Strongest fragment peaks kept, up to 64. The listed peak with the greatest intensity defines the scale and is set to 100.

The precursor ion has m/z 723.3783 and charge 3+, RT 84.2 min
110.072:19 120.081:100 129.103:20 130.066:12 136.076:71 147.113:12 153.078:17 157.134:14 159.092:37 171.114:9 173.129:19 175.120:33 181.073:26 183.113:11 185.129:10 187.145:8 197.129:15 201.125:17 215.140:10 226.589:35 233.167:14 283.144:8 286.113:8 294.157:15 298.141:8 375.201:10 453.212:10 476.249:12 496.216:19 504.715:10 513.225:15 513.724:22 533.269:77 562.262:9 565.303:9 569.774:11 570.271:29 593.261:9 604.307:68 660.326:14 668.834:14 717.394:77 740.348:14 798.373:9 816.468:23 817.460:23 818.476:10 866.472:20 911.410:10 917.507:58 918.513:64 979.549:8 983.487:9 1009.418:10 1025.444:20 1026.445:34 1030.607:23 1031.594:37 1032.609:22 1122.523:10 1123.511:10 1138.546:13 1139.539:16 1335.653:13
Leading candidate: (+43.01)-HLSDPFGNNLLTVIAGTAER (confidence 80%)
Marked peaks:
110.072 19 Imm-H
120.081 100 Imm-F
129.103 20 ?
130.066 12 ?
136.076 71 ?
147.113 12 ?
153.078 17 a1+
157.134 14 internal IA-CO
159.092 37 ?
171.114 9 ?
173.129 19 internal LS-CO
175.120 33 y1+
181.073 26 b1+
183.113 11 internal LS-H2O
185.129 10 internal IA
187.145 8 internal LT-CO
197.129 15 internal LT-H2O
201.125 17 internal LS
215.140 10 internal LT
226.589 35 ?
233.167 14 ?
283.144 8 ?
286.113 8 ?
294.157 15 b2+
298.141 8 ?
375.201 10 y3+
453.212 10 ?
476.249 12 y4+
496.216 19 b4+
504.715 10 b9-NH3++
513.225 15 b9++
513.724 22 ?
533.269 77 y5+
562.262 9 ?
565.303 9 ?
569.774 11 b10++
570.271 29 ?
593.261 9 b5+
604.307 68 y6+
660.326 14 ?
668.834 14 ?
717.394 77 y7+
740.348 14 b6+
798.373 9 ?
816.468 23 y8+
817.460 23 ?
818.476 10 ?
866.472 20 ?
911.410 10 b8+
917.507 58 y9+
918.513 64 y9+ iso1
979.549 8 ?
983.487 9 ?
1009.418 10 ?
1025.444 20 b9+
1026.445 34 ?
1030.607 23 y10+
1031.594 37 ?
1032.609 22 ?
1122.523 10 ?
1123.511 10 ?
1138.546 13 b10+
1139.539 16 ?
1335.653 13 b12-NH3+

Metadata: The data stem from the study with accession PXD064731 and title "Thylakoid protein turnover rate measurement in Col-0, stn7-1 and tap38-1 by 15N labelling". Taxonomy: Arabidopsis thaliana. Conditions of this sample: strain: Col-0; genotype: wild type; treatment: 15N metabolic labelling. The enzyme used for digestion was trypsin. Acquired on Orbitrap Exploris 240 with HCD.